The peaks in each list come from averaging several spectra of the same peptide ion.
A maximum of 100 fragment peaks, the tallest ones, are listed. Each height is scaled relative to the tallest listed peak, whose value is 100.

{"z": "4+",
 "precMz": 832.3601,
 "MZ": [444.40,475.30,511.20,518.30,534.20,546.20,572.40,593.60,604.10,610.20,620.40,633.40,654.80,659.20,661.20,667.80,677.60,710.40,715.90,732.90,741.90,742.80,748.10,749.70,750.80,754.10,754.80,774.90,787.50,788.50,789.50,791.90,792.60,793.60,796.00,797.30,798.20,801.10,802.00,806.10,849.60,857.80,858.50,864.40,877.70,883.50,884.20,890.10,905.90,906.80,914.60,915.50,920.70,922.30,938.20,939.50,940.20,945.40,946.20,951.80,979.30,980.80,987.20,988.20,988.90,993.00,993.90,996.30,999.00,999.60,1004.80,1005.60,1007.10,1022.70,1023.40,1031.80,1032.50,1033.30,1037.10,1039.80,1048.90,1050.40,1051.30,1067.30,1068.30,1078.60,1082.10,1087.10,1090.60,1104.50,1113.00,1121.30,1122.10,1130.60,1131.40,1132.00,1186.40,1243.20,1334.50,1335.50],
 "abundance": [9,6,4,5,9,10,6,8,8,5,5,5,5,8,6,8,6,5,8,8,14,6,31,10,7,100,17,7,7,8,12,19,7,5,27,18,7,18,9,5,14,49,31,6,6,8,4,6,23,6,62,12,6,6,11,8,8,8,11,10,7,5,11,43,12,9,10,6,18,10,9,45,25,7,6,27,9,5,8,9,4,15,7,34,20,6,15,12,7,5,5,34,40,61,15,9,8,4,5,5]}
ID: AGWC[+57.0215]ADYNEPTSFLNTM[+15.9949]LSNSSMNTAHYK
Match confidence: 90%
Not ruled out: AGWC[+57.0215]ADYNEPTSFLNTMLSNSSM[+15.9949]NTAHYK (10%)
PTMs: carbamidomethylation on C4 and oxidation on M17; Formula: C142H208N38O49S3; Theoretical neutral mass: 3325.4114 Da; Share of listed intensity explained: 38%; Bond coverage: 11 of 28; Protein's organism: Escherichia coli; Order not fixed by the main ion series: A1-C4, Y7-N8, S12-L14, T16-S22, M23-T25, A26-K29
Labelled peaks (first sequence):
475.30 b4
518.30 y4
546.20 b5
661.20 b6
754.10 y20^3+
797.30 y21^3+
801.10 y14^2+
857.80 y15^2+
864.40 y7
914.60 y16^2+ or b16^2+
938.20 b8
988.20 y17^2+ or b17^2+
1031.80 y18^2+
1050.40 b9-17
1051.30 b9-17 iso1
1067.30 b9
1068.30 b9 iso1
1082.10 y19^2+
1130.60 y20^2+

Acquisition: Organism of origin: Escherichia coli. Fragment ions were generated by CID. Fragment tolerance: 0.5 m/z.